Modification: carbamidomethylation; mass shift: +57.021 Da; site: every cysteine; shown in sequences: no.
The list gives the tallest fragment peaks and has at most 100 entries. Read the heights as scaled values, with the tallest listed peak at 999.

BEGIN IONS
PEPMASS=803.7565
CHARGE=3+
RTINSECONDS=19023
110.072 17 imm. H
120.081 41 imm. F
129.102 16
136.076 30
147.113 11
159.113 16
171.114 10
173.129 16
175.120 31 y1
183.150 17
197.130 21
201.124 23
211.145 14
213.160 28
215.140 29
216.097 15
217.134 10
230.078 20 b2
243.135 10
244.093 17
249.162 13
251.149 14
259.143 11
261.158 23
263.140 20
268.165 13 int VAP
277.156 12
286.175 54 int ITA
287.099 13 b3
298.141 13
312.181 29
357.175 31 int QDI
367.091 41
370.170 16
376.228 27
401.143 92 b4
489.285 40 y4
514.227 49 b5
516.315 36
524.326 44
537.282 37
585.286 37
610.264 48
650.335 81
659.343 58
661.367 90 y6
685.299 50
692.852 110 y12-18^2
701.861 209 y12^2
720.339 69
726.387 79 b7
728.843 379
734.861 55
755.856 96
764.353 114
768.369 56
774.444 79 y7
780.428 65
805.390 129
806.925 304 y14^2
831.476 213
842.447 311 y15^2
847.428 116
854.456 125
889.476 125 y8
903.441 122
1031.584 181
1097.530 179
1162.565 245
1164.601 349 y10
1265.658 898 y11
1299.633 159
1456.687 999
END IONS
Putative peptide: NDGNILVAPLHTFQDITASLNR
Conf.: very strong
Lower-ranked matches: none
Elemental formula: C105H169N31O34; Theoretical neutral mass: 2408.2448 Da; Mass error: +1.2 ppm; Bonds covered: 14 of 21; Precursor neutral mass: 2408.248 Da; Order taken from the database: N1-D2, L6-V7, P9-L10, F13-Q14, T17-A18, S19-N21

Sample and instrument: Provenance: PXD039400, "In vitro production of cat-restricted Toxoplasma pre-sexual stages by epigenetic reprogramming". The study covers Homo sapiens and Toxoplasma gondii RH. The sample: strain: RH AP2XII-1 mAID / AP2XI-2 mAID; material: infected human foreskin fibroblast cells; genotype: AP2XII-1 and AP2XI-2 conditional double knockdown (auxin-inducible degron); treatment: indole-3-acetic acid (AP2 depletion); time: 48 h; medium: DMEM with 10% fetal bovine serum. Cleaved with trypsin. MS used: Q Exactive HF.